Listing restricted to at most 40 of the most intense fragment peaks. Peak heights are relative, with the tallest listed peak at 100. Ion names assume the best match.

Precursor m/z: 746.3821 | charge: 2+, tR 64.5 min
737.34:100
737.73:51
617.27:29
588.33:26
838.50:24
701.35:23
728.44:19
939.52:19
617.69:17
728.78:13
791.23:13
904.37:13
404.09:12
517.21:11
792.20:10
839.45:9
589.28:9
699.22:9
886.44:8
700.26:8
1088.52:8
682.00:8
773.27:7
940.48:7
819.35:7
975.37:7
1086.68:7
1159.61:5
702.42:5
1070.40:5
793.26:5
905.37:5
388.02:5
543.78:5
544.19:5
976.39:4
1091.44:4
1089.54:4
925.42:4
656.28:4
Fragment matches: 388.02 is b3-H2O | 404.09 is y4 | 517.21 is y5 | 543.78 is y10 2+ | 588.33 is y6 | 589.28 is y6 M+1 | 617.27 is y11 2+ | 682.00 is y12 2+ | 701.35 is y7 | 702.42 is y7 M+1 | 737.34 is precursor-H2O 2+ | 773.27 is b6-H2O | 791.23 is b6 | 838.50 is y8 | 839.45 is y8 M+1 | 886.44 is b7-H2O | 904.37 is b7 | 905.37 is b7 M+1 | 939.52 is y9 | 940.48 is y9 M+1 | 975.37 is b8 | 976.39 is b8 M+1 | 1070.40 is b9-H2O | 1086.68 is y10 | 1088.52 is b9 | 1089.54 is b9 M+1 | 1159.61 is b10
Sequence: EEFFTHLAIATGR
Confidence: 99%
Modifications: none | Molecular formula: C68H102N18O20 | Calculated monoisotopic mass: 1490.7518 Da | Mass error: -1.4 ppm | Backbone bonds with an ion: 10 of 12 | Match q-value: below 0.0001 | Neutral mass: 1490.750 Da | Order taken from the database: T11-R13

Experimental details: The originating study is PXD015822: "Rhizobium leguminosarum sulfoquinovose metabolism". Species sampled: Rhizobium cf. leguminosarum. Whole-cell lysates in SDS buffer, acetone precipitation, urea/thiourea resuspension, TCEP reduction, chloroacetamide alkylation, overnight trypsin digestion, C18 StageTip cleanup; label-free DDA on LTQ Orbitrap Elite. Experimental condition: material: whole cell lysate; treatment: sulfoquinovose. The enzyme used for digestion was trypsin. Data were collected with CID fragmentation on LTQ Orbitrap Elite. Fragment masses are of low resolution, good to about 0.5 m/z.